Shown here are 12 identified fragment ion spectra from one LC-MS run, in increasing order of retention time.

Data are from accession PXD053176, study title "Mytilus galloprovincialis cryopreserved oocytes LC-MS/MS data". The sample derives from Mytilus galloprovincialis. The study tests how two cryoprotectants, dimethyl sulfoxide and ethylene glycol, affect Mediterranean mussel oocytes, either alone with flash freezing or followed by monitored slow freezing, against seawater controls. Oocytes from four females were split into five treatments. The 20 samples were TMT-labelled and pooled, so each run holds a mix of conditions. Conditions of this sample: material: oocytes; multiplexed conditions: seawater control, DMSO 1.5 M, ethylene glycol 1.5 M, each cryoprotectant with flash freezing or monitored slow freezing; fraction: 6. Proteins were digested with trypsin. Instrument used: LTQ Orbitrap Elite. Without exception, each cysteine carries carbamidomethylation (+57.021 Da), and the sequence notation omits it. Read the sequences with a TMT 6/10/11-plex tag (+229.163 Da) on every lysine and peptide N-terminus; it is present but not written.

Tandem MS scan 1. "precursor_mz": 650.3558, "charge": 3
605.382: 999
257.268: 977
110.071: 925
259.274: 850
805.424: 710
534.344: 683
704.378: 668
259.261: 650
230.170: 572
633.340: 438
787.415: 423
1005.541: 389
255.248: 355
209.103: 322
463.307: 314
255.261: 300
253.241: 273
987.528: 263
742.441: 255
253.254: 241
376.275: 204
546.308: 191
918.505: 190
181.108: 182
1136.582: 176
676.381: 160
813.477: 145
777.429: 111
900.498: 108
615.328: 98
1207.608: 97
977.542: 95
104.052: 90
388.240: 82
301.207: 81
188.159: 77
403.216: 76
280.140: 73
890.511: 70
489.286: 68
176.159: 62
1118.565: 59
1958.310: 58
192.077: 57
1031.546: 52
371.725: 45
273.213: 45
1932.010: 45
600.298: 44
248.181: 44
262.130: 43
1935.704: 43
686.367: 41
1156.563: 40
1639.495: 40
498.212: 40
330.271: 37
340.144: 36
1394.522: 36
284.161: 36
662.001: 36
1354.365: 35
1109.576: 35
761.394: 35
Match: ASTGSATLSMAHAASK
Reliability: confident
Chemical formula: C76[13C]8H143N21[15N]2O27S | From protein: Malate dehydrogenase, mitochondrial (MGAL_10B038946, A0A8B6GBJ7)
Fragment annotation:
104.052 → immonium M
110.071 → immonium H
181.108 → internal AH-CO
209.103 → internal AH
230.170 → intact tag
273.213 → a1
280.140 → internal AHA
301.207 → b1
340.144 → internal MAH
371.725 → y5²⁺
376.275 → y1
388.240 → b2
463.307 → y2
489.286 → b3
534.344 → y3
546.308 → b4
605.382 → y4
615.328 → b5-H2O
633.340 → b5
676.381 → a6
686.367 → b6-H2O
704.378 → b6
742.441 → y5
777.429 → a7
787.415 → b7-H2O
805.424 → b7
813.477 → y6
890.511 → a8
900.498 → b8-H2O
918.505 → b8
977.542 → a9
987.528 → b9-H2O
1005.541 → b9
1031.546 → y8
1118.565 → b10-H2O
1136.582 → b10
1207.608 → b11

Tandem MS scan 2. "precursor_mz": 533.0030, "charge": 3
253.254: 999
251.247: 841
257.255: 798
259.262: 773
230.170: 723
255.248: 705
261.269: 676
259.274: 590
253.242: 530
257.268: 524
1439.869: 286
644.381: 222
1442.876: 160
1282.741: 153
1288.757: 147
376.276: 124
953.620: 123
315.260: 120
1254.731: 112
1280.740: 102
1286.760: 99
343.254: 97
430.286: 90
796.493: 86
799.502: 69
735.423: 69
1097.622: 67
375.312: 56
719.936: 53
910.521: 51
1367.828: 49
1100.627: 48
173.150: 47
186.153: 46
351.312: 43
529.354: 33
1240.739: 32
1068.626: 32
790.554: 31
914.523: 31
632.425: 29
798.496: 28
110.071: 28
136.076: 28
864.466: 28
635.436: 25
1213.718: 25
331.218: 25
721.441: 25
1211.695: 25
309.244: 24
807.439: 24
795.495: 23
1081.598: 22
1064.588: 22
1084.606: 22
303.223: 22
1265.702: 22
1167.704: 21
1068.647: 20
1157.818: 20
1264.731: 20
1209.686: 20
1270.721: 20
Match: LSVDYGKK
Reliability: fairly confident
Chemical formula: C65[13C]12H128N13[15N]3O19
Fragment annotation:
136.076 → immonium Y
230.170 → intact tag
315.260 → a1
343.254 → b1
376.276 → y1
430.286 → b2
529.354 → b3
644.381 → b4
790.554 → y3
807.439 → b5
864.466 → b6
953.620 → y4
1068.647 → y5
1167.704 → y6

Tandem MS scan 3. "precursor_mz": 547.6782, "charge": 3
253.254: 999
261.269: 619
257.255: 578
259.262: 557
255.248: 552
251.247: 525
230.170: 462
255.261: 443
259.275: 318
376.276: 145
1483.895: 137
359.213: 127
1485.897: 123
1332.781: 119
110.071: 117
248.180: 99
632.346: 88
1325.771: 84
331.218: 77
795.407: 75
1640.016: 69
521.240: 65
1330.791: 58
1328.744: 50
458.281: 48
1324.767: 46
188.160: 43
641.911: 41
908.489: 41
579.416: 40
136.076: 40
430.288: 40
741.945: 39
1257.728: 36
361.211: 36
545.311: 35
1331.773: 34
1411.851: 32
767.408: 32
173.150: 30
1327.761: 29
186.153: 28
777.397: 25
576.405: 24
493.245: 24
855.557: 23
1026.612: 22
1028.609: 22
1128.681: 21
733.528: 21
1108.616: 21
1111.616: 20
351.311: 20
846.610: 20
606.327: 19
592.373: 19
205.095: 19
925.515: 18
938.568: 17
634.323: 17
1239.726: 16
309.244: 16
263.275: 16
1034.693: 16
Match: EVSSYLKK
Reliability: fairly confident
Chemical formula: C67[13C]12H132N13[15N]3O20
Fragment annotation:
136.076 → immonium Y
230.170 → intact tag
331.218 → a1
359.213 → b1
376.276 → y1
430.288 → a2
458.281 → b2
545.311 → b3
592.373 → y6²⁺
632.346 → b4
641.911 → y7²⁺
733.528 → y2
767.408 → a5
777.397 → b5-H2O
795.407 → b5
846.610 → y3
908.489 → b6

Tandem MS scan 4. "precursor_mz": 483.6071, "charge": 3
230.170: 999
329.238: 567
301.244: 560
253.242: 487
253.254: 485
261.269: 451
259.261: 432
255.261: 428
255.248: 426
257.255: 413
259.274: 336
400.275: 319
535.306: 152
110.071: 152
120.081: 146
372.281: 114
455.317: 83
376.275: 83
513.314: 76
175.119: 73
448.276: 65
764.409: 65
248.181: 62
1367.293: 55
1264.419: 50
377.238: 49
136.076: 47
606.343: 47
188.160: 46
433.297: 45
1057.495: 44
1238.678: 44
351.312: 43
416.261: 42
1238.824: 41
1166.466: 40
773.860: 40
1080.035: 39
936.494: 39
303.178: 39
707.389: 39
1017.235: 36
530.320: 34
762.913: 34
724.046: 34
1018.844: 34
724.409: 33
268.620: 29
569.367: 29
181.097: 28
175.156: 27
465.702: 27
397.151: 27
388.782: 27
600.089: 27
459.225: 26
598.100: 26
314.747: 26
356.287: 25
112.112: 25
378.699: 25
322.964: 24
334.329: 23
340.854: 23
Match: FASATGATPIAGR
Reliability: fairly confident
Chemical formula: C61[13C]4H106N17[15N]O19 | From protein: Small ribosomal subunit protein uS2 (MGAL_10B014739, A0A8B6EKC0)
Fragment annotation:
120.081 → immonium F
175.119 → y1
230.170 → intact tag
303.178 → y3
377.238 → b1
416.261 → y4
448.276 → b2
513.314 → y5
535.306 → b3
606.343 → b4
707.389 → b5
724.409 → y8-H2O
764.409 → b6
936.494 → b8

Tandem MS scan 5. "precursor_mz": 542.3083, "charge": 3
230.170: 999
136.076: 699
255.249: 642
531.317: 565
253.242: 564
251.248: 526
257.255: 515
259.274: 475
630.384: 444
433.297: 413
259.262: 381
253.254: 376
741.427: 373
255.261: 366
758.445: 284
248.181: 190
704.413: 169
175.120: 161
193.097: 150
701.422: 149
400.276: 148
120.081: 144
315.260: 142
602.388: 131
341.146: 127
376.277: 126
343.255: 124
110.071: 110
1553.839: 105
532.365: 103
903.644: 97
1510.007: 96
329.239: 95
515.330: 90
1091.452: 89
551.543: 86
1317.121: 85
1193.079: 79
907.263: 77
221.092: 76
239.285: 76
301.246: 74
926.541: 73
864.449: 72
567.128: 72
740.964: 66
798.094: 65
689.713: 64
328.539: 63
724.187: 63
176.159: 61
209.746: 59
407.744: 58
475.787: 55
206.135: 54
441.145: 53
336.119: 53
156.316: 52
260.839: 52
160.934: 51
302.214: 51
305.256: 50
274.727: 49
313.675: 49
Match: VAMVAGYGDVGK
Reliability: confident
Chemical formula: C67[13C]8H123N15[15N]2O20S | From protein: Adenosylhomocysteinase (MGAL_10B091492, A0A8B6DSL8)
Fragment annotation:
136.076 → immonium Y
230.170 → intact tag
301.246 → a1
329.239 → b1
336.119 → internal YGD
376.277 → y1
400.276 → b2
433.297 → y2
531.317 → b3
532.365 → y3
602.388 → a4
630.384 → b4
701.422 → b5
704.413 → y5
758.445 → b6

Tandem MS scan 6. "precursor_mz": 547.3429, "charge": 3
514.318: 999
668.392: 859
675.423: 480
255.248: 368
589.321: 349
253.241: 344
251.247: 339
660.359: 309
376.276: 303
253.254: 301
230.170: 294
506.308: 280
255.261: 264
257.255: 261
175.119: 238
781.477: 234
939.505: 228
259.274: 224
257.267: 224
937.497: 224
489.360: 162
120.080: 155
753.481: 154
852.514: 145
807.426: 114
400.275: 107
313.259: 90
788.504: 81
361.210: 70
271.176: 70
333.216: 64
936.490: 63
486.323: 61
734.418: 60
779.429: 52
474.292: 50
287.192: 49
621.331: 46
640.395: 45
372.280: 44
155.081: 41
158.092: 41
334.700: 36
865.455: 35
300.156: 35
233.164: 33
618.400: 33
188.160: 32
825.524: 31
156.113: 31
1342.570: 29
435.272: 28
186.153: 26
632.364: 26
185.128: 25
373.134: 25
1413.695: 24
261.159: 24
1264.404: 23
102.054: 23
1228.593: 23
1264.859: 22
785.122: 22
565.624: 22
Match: GLNPGLAIGEIK
Reliability: confident
Chemical formula: C69[13C]8H132N16[15N]2O20 | From protein: Succinate dehydrogenase [ubiquinone] iron-sulfur subunit, mitochondrial (MGAL_10B013957, A0A8B6BH70)
Fragment annotation:
102.054 → immonium E
230.170 → intact tag
287.192 → b1
300.156 → internal IGE
372.280 → a2
376.276 → y1
400.275 → b2
486.323 → a3
489.360 → y2
514.318 → b3
618.400 → y3
640.395 → a5
668.392 → b5
675.423 → y4
753.481 → a6
781.477 → b6
788.504 → y5
852.514 → b7
Further peaks fit a co-eluting peptide: MLDAFIR (2+, m/z 547.81): y1 175.119, y3 435.272, b2 474.292, y4 506.308, b3 589.321, y5 621.331, b4 660.359, y6 734.418, b5 807.426

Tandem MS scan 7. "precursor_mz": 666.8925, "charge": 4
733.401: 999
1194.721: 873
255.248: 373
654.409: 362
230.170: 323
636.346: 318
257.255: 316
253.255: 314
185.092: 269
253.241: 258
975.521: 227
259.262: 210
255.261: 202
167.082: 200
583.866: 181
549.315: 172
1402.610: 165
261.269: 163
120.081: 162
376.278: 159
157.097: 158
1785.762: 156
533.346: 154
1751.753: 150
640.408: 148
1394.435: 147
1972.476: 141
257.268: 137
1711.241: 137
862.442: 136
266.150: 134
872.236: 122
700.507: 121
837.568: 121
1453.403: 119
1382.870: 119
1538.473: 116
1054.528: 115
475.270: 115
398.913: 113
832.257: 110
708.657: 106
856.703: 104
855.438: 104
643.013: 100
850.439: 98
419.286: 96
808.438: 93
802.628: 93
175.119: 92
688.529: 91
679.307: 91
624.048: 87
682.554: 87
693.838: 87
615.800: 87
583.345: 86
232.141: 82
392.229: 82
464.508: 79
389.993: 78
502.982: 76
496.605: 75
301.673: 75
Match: KLHVEEIVPSVIEPSFGIGR
Reliability: confident
Chemical formula: C117[13C]8H204N28[15N]2O33 | From protein: Glycine--tRNA ligase (MGAL_10B063688, A0A8B6D126)
Fragment annotation:
120.081 → immonium F
175.119 → y1
230.170 → intact tag
232.141 → y2
398.913 → b6³⁺
419.286 → b3²⁺
533.346 → b5²⁺
549.315 → y5
636.346 → y6
654.409 → b7²⁺
700.507 → b2
733.401 → y7
837.568 → b3
862.442 → y8
975.521 → y9
1194.721 → b6

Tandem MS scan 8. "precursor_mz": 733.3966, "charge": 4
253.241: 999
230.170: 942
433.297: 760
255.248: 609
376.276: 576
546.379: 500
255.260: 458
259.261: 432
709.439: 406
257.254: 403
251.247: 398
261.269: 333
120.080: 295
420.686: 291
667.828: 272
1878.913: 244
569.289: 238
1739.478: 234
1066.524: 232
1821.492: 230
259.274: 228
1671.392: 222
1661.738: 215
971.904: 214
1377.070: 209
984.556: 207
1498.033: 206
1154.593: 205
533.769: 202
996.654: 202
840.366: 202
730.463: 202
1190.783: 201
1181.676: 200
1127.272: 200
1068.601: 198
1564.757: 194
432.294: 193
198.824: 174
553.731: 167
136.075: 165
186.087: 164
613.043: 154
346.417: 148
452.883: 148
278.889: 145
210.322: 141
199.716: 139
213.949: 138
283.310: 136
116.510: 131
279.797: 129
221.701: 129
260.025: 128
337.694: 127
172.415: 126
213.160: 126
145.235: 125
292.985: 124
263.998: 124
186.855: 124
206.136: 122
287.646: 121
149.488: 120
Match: DADHGDILANTAVVISNTGQYLGK
Reliability: fairly confident
Chemical formula: C122[13C]8H210N32[15N]2O42 | From protein: Beta-ureidopropionase (MGAL_10B078571, A0A8B6BRQ2)
Fragment annotation:
136.075 → immonium Y
230.170 → intact tag
376.276 → y1
420.686 → b6²⁺
433.297 → y2
533.769 → b8²⁺
546.379 → y3
569.289 → b9²⁺
667.828 → b11-H2O²⁺
709.439 → y4
840.366 → b6
1066.524 → b8

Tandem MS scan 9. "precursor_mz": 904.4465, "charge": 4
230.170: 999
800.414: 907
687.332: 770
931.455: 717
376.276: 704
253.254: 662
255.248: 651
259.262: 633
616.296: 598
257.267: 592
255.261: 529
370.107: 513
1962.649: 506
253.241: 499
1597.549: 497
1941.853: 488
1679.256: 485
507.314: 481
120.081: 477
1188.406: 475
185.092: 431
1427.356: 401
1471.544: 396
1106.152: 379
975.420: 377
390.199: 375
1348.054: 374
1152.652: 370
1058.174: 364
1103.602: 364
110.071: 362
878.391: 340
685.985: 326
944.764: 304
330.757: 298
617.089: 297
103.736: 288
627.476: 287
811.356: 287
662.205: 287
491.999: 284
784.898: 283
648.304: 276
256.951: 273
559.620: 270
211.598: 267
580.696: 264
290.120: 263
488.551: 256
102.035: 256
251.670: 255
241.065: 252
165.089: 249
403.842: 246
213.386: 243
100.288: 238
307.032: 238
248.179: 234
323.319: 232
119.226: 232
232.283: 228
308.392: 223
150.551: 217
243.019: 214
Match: CPEALMQPSFLGMETAGIHETTYNSIMK
Reliability: fairly confident
Chemical formula: C152[13C]8H254N36[15N]2O48S4 | From protein: Actin beta/gamma 1 (MGAL_10B038034, A0A8B6GZ88)
Fragment annotation:
110.071 → immonium H
120.081 → immonium F
230.170 → intact tag
376.276 → y1
390.199 → b1
507.314 → y2
616.296 → b3
687.332 → b4
800.414 → b5
931.455 → b6

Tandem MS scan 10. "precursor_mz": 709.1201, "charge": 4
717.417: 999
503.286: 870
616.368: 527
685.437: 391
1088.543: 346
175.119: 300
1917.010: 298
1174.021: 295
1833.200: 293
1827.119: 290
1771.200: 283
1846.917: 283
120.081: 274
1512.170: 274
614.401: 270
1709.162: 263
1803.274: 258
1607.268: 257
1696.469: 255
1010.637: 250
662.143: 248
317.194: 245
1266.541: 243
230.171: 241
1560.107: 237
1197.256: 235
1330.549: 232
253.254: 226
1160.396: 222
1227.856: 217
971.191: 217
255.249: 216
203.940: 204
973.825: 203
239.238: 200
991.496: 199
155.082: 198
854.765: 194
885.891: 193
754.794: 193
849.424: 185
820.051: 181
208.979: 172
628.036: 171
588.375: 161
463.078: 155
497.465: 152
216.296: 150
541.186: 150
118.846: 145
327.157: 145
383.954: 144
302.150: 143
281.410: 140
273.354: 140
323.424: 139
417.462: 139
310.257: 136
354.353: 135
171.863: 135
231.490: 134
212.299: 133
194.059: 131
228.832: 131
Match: MAALTPGFSGADIANVCNEAALIAAR
Reliability: fairly confident
Chemical formula: C119[13C]4H202N33[15N]O38S2 | From protein: AFG3 family protein (MGAL_10B040840, A0A8B6DJM9)
Fragment annotation:
120.081 → immonium F
175.119 → y1
230.171 → intact tag
302.150 → internal PGF
317.194 → y3
503.286 → b3
588.375 → a4
614.401 → y6
616.368 → b4
685.437 → y7
717.417 → b5

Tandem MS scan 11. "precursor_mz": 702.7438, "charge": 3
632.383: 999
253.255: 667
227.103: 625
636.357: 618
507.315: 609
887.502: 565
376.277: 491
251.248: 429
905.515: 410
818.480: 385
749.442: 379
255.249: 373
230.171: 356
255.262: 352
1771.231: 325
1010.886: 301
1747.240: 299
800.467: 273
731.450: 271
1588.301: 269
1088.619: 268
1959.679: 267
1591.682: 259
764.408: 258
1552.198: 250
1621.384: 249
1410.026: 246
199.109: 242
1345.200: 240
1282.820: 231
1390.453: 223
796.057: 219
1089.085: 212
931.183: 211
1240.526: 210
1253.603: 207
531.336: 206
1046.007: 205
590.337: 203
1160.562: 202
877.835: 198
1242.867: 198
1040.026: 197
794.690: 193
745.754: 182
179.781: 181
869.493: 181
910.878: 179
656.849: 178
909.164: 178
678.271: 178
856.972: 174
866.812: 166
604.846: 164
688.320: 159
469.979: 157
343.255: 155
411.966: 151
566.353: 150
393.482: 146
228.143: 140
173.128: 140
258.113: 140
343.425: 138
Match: LTSTVSSLPELLEMK
Reliability: confident
Chemical formula: C88[13C]8H166N18[15N]2O29S | From protein: Sec1 family domain-containing protein 1 (MGAL_10B034294, A0A8B6CFI8)
Fragment annotation:
230.171 → intact tag
343.255 → b1
376.277 → y1
507.315 → y2
531.336 → b3
632.383 → b4
636.357 → y3
731.450 → b5
749.442 → y4
800.467 → b6-H2O
818.480 → b6
887.502 → b7-H2O
905.515 → b7
1088.619 → y7

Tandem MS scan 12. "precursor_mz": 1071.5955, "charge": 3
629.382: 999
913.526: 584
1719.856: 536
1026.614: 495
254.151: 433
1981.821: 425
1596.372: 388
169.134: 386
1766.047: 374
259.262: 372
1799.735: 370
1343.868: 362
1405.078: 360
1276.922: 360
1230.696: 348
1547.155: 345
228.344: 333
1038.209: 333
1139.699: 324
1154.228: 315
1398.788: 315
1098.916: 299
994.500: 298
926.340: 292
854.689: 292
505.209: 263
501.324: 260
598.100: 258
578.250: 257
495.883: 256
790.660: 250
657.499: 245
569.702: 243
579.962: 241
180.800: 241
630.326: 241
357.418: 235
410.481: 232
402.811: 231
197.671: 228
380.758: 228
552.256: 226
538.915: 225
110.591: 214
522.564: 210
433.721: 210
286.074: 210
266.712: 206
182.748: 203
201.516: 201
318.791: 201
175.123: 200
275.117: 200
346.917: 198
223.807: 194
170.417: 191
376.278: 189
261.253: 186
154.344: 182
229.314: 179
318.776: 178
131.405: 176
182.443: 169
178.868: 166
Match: ASLQIGNILPVGVMPEGTIVCSLEEK
Reliability: fairly confident
Chemical formula: C136[13C]8H244N32[15N]2O43S2 | From protein: Large ribosomal subunit protein uL2 (MGAL_10B002447, A0A8B6C5C7)
Fragment annotation:
376.278 → y1
501.324 → b3
629.382 → b4
913.526 → b7
994.500 → y6
1026.614 → b8
1139.699 → b9